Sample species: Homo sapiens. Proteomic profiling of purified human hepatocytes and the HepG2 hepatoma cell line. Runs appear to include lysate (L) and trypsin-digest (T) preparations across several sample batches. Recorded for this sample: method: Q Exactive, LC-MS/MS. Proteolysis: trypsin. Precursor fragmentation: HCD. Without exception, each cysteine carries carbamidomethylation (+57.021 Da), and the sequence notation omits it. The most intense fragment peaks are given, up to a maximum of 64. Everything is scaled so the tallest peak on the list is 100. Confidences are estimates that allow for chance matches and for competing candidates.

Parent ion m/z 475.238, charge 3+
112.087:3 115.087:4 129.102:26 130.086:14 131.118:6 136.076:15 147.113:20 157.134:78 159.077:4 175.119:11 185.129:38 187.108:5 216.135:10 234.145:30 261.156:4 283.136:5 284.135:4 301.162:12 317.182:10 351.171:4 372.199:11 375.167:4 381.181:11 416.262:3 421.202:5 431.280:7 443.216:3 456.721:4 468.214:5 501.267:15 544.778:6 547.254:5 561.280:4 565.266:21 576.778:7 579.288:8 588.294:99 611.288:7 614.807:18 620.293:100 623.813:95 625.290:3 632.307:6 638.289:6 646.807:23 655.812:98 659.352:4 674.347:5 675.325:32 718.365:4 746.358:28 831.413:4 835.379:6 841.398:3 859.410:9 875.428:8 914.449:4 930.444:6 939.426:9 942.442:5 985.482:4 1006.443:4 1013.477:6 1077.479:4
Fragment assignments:
y11++: 620.293
y11-CH4SO++: 588.294
y12++: 655.812
y12-CH4SO++: 623.813
a2+: 157.134
b2+: 185.129
y2+: 234.145
y1-H2O+: 129.102
y12-H2O++: 646.807
y5+: 565.266
y1+: 147.113
imm Y: 136.076
y5-CH4SO+: 501.267
y1-NH3+: 130.086
internal SGR: 301.162
y3+: 381.181
internal ASGR: 372.199
y2-H2O+: 216.135
y3-CH4SO+: 317.182
y8+: 939.426
y8-CH4SO+: 875.428
y10++: 576.778
y11-H2O++: 611.288
y10-CH4SO++: 544.778
y4+: 468.214
y5++: 283.136
y5-H2O+: 547.254
internal AS: 159.077
internal PYN: 375.167
imm R-NH3: 112.087
Interpretation: IASGRPYNPSM(ox)SK, 99%
Modified residues: oxidation on M11
Molecular formula: C60H98N18O20S
Calculated mass: 1422.6925 Da
Source protein: Betaine--homocysteine S-methyltransferase 1 (BHMT, Q93088)
Residues: 357-369
Taxon: Homo sapiens
Neutral mass: 1422.692 Da
Order taken from the database: G4-R5, P6-N8